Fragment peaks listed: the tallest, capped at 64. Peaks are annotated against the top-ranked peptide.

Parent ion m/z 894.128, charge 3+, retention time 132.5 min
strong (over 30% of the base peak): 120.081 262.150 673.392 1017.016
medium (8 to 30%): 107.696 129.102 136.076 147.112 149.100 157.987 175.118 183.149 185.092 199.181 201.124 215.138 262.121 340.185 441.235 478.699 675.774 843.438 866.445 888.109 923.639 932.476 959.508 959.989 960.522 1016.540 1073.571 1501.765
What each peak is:
y1	147.112
y8	959.508
y1-H2O	129.102
b17-NH3²⁺	1017.016
precursor-H2O³⁺	888.109
immonium Y	136.076
Likeliest peptide: (+43.01)-MSYVQNELTLIKEEAEKVRNDK
Certainty: 60%
Lower-ranked matches: something else (prob. 40%)
Observed mass: 2679.362 Da

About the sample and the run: The sample under study is from Homo sapiens. Experimental condition: strain: primary erythroid progenitor (CFU-E) cells; material: whole cell lysate; clinical group: healthy donor; treatment: unstimulated, growth factor deprived; method: label-free LC-MS/MS, Q Exactive. The fragmentation method was HCD.